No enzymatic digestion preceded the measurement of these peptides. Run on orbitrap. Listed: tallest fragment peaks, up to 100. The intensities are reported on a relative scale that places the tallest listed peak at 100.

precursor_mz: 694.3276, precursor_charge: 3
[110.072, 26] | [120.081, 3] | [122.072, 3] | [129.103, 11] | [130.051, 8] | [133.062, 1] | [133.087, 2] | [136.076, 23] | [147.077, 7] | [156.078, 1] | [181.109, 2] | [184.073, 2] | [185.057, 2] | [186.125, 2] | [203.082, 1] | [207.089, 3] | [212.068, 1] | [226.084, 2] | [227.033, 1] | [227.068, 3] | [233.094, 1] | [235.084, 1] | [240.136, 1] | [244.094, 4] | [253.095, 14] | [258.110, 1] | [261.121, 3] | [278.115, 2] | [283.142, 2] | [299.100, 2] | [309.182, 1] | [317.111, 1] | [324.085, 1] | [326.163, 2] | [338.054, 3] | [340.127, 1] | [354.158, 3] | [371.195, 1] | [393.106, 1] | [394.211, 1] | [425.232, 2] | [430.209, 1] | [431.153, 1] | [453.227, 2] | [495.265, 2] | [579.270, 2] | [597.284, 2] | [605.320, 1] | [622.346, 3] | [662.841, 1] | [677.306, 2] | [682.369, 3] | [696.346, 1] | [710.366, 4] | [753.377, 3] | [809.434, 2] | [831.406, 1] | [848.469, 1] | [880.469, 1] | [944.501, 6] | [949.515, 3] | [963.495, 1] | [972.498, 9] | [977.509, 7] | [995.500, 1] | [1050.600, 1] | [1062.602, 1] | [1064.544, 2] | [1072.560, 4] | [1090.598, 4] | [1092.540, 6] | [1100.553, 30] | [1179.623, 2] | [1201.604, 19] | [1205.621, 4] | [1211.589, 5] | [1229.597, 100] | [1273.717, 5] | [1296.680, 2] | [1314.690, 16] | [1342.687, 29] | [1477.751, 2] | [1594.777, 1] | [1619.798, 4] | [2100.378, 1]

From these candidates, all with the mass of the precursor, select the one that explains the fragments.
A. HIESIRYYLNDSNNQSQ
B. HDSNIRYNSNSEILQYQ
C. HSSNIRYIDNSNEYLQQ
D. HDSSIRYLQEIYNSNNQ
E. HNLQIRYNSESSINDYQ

Candidate D. Series b and y, matched ions: 1 for A, 3 for B, 1 for C, 12 for D and 1 for E.

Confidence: confident
Fragment ions:
- 1229.597: b10
- 1100.553: b9
- 1342.687: b11
- 110.072: H immonium
- 136.076: Y immonium
- 1201.604: a10
- 1314.690: a11
- 253.095: b2
- 972.498: b8
- 130.051: y1-17
- 147.077: y1
- 944.501: a8
- 1211.589: b10-18
- 244.094: y2-17
- 1619.798: b13
- 1072.560: a9
- 753.377: b12^2
- 261.121: y2
- 278.115: YN internal
- 430.209: b7^2
- 258.110: QE internal
- 340.127: b3
- 696.346: b6
- 662.841: b11-18^2
- 371.195: LQE internal
- 235.084: b2-18